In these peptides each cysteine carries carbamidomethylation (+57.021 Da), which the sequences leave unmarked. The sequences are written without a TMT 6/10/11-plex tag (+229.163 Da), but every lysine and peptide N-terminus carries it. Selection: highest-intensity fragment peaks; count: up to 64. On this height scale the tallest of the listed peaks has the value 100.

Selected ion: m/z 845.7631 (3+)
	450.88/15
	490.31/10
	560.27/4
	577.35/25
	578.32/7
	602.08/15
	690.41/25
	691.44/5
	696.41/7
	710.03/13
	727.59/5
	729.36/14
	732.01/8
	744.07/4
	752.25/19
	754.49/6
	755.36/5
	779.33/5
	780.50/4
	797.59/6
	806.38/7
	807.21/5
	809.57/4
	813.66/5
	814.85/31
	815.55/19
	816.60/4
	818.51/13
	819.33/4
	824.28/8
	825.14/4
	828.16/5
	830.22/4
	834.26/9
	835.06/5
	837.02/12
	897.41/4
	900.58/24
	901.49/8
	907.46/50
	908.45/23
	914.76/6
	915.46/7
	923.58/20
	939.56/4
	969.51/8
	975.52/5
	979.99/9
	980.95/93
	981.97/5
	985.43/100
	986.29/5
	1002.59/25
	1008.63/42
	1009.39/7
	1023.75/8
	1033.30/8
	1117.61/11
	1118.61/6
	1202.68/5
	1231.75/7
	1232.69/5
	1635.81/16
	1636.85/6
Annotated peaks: y2 +NK = 490.31, y3 +S = 577.35, y4 +L = 690.41, y6 +PI = 900.58, y6^2+ = 450.88, y10^2+ = 710.03, y12^2+ +PL = 814.85, b4 = 779.33, b5 +Q = 907.46, b7 +PL = 1117.61, b8 +N = 1231.75, b9^2+ +C = 696.41, b11 +DE = 1635.81, b11^2+ = 818.51, b13^2+ +PI = 923.58, b14^2+ +L = 979.99, b15^2+ +S = 1023.75, y3-NH3 = 560.27, y3 M+1 = 578.32, y4 M+1 = 691.44, y6 M+1 = 901.49, b5 M+1 = 908.45, b7 M+1 = 1118.61, b8 M+1 = 1232.69, b11 M+1 = 1636.85
Proposed sequence: YEQEQPLNCDEPILSNK
Certainty: 99%
PTMs: only the fixed ones; Formula: C104[13C]8H177N25[15N]2O37S; Calculated monoisotopic mass: 2534.2728 Da; Intensity explained: 41%; Backbone bonds with an ion: 9 of 16; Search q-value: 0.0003; Protein's organism: Rattus norvegicus; Observed mass: 2534.267 Da; Cleavage: one end was not made by the enzyme; Order taken from the database: Y1-E4, P6-L7, D10-E11, P12-I13, N16-K17

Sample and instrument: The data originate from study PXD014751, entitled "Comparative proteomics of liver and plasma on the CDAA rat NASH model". Organism of origin: Rattus norvegicus. Sample conditions: strain: Han Wistar (RjHan:WI); time: 12 weeks on diet; diet: CDAA and CSAA animals mixed in one TMT plex. enzyme=trypsin. Fragmentation was carried out by CID, with Orbitrap Fusion Lumos as the instrument. Fragment masses are of low resolution, good to about 0.5 m/z.